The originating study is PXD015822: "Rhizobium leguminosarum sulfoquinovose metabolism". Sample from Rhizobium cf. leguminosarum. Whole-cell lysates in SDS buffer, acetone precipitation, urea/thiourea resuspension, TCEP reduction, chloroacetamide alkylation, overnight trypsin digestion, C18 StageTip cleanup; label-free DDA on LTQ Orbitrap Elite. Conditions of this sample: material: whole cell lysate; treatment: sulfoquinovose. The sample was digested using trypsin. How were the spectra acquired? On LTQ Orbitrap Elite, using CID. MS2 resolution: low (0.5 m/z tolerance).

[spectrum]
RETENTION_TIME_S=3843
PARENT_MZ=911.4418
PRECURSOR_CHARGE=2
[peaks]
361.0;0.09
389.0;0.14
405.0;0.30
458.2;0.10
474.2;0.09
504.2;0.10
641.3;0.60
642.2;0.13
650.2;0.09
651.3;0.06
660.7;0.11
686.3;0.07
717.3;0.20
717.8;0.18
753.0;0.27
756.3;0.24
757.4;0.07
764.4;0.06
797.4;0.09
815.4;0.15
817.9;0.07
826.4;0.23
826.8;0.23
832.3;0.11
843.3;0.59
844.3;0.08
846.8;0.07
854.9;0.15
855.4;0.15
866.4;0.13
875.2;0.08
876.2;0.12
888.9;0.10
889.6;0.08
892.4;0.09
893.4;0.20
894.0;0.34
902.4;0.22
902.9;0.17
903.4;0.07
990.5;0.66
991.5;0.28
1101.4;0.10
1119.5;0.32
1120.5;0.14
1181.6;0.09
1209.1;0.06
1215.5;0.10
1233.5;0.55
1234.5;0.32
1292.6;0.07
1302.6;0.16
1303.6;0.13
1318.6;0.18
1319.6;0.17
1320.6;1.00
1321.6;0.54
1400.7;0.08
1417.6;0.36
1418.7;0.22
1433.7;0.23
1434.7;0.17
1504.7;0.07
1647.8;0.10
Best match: IGFALSNEFSDHVTER
Certainty: 0.99
Runners-up: none close
Modified residues: none; Molecular formula: C80H120N22O27; Share of listed intensity explained: 77%; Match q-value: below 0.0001; Order not fixed by the main ion series: G2-F3, T14-E15
Interpreted peaks:
ion	m/z
y3+	405.0
a5+	474.2
y4+	504.2
y5+	641.3
y5+ isotope	642.2
y11++	660.7
b7-NH3+	686.3
y12++	717.3
y13++	753.0
y6+	756.3
y6+ isotope	757.4
b8-NH3+	815.4
y7-NH3+ or y14++	826.4
b8+	832.3
y7+	843.3
y7+ isotope	844.3
y15++	854.9
precursor-H2O++	902.4
y8+	990.5
y8+ isotope	991.5
y9-H2O+	1101.4
y9+	1119.5
y9+ isotope	1120.5
b11+	1181.6
y10-H2O+	1215.5
y10+	1233.5
y10+ isotope	1234.5
y11-H2O+	1302.6
y11-H2O+ isotope	1303.6
b12+	1318.6
b12+ isotope	1319.6
y11+	1320.6
y11+ isotope	1321.6
b13-NH3+	1400.7
b13+	1417.6
b13+ isotope	1418.7
y12+	1433.7
y12+ isotope	1434.7
y13+	1504.7
b15+	1647.8